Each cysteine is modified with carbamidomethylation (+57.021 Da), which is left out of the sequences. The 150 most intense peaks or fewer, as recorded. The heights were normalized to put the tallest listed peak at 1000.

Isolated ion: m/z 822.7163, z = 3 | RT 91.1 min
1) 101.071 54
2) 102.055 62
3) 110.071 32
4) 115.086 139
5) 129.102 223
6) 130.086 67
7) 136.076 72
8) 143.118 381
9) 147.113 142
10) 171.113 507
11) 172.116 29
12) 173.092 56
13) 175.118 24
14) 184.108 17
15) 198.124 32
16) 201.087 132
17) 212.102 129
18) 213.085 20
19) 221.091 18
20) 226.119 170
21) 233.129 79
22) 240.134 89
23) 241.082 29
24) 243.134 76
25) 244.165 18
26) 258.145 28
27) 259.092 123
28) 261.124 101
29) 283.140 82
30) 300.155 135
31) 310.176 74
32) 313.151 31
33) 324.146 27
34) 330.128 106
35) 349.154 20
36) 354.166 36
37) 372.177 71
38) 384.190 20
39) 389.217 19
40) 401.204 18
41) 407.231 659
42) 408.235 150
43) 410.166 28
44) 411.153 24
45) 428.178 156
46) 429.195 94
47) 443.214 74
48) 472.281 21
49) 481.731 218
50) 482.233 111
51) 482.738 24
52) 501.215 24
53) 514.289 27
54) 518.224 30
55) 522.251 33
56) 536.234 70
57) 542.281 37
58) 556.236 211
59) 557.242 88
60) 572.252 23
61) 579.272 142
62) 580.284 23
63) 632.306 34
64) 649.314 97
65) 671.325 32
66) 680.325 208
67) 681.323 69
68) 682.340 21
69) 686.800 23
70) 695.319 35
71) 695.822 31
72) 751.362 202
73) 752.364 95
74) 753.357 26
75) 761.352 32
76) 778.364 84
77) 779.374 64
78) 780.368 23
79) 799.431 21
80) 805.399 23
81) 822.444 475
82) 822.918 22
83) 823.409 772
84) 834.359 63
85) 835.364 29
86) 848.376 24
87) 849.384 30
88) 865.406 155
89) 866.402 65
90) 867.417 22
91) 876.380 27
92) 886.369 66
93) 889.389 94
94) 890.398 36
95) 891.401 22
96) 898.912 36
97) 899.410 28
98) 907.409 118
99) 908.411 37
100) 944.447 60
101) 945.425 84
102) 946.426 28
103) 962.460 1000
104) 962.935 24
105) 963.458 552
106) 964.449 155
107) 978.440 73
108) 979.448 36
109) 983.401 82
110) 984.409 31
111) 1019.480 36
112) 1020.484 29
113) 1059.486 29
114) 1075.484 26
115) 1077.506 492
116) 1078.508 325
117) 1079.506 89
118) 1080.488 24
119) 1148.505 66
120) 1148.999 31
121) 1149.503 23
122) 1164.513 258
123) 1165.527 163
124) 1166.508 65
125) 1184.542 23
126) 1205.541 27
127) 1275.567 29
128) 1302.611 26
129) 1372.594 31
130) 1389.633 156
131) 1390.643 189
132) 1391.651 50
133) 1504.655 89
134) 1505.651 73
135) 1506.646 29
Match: VAEELQ(deam)KYDPQSDPNATGDPYK
Assignment confidence: 0.99
PTMs: deamidation on Q6; Theoretical neutral mass: 2465.1234 Da; Mass error: +1.5 ppm; Matched intensity: 76%; Precursor neutral mass: 2465.127 Da; Stretches of unproven order: V1-A2, Y8-D9, P10-Q11
Assigned peaks: 962.460 [y9] | 407.231 [y3] | 963.458 [y9 isotope] | 171.113 [b2] | 1077.506 [b9] | 143.118 [a2] | 1078.508 [b9 isotope] | 1164.513 [y11] | 129.102 [y1-H2O] | 481.731 [y9++] | 556.236 [int PNATGD] | 680.325 [y6] | 751.362 [y7] | 1390.643 [b12 isotope] | 226.119 [int PQ] | 428.178 [int DPQS] | 1389.633 [b12] | 865.406 [y8] | 964.449 [b18-NH3++] | 408.235 [y3 isotope] | 147.113 [y1] | 579.272 [y5] | 300.155 [b3] | 201.087 [int AE] | 212.102 [int PN] | 259.092 [int EE] | 482.233 [y9++ isotope] | 330.128 [int AEE] | 261.124 [int PY] | 752.364 [y7 isotope] | 889.389 [y16-H2O++] | 429.195 [b4] | 1079.506 [b9 2nd isotope] | 1504.655 [b13] | 557.242 [int PNATGD isotope] | 945.425 [y9-NH3] | 283.140 [int PNA] | 233.129 [int PY-CO] | 243.134 [int EL] | 443.214 [int AEEL] | 310.176 [y2] | 1505.651 [b13 isotope] | 136.076 [imm. Y] | 372.177 [int EEL] | 536.234 [int Q(deam)KYD] | 681.323 [y6 isotope] | 130.086 [y1-NH3] | 1148.505 [y20++] | 834.359 [y15++] | 102.055 [imm. E] | 944.447 [b17++] | 173.092 [int AT] | 101.071 [imm. Q] | 1391.651 [b12 2nd isotope] | 542.281 [b5] | 1019.480 [y18++] | 354.166 [int EEL-H2O] | 695.319 [b12++] | 522.251 [y4] | 198.124 [int PQ-CO] | 671.325 [b6] | 1372.594 [y13-NH3] | 1148.999 [y20++ isotope] | 313.151 [int PQS] | 695.822 [b12++ isotope] | 849.384 [b15-H2O++] | 1059.486 [b9-H2O] | 241.082 [int EE-H2O] | 1275.567 [y12-NH3] | 1506.646 [b13 2nd isotope] | 172.116 [b2 isotope] | 258.145 [int Q(deam)K] | 946.426 [y9-NH3 isotope] | 514.289 [a5] | 1075.484 [y19-NH3++] | 1302.611 [b11] | 962.935 [y17++] | 501.215 [int EELQ(deam)] | 848.376 [y8-NH3] | 482.738 [y9++ 2nd isotope] | 1149.503 [y20++ 2nd isotope] | 686.800 [y13-NH3++] | 799.431 [b7] | 213.085 [int DP] | 384.190 [int PNAT] | 389.217 [y3-H2O] | 401.204 [a4] | 184.108 [int PN-CO]

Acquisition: Digest: trypsin. Measured on Q Exactive.